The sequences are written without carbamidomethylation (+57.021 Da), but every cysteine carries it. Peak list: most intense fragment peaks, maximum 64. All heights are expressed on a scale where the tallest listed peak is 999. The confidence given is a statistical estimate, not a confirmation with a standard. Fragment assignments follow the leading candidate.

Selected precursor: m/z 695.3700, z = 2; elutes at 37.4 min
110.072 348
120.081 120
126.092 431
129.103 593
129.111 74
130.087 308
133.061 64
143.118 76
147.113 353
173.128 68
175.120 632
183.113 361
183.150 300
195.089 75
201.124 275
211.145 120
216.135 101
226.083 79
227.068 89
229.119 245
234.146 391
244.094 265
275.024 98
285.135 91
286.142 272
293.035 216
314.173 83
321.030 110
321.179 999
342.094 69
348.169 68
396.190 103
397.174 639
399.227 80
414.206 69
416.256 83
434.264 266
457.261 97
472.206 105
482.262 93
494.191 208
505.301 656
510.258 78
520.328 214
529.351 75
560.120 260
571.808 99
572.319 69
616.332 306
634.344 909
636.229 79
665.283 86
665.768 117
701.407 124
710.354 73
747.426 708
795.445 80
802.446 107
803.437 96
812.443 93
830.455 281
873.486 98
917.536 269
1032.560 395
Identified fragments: 147.113 -> y1 | 234.146 -> y2 | 321.179 -> y3 | 434.264 -> y4 | 505.301 -> y5 | 634.344 -> y6 | 747.426 -> y7 | 229.119 -> b2 | 472.206 -> b4 | 129.103 -> y1-H2O | 130.087 -> y1-NH3 | 216.135 -> y2-H2O | 416.256 -> y4-H2O | 616.332 -> y6-H2O | 201.124 -> a2 | 314.173 -> internal-IEA
Rank 1: LDQDK(carb)IEALSSK - fair, 65%; (carb)-LDQDKIEALSSK - speculative, 35%
Taxon: Homo sapiens

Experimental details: The material is from Homo sapiens. The digestion used trypsin. MS2 fragmentation method: HCD.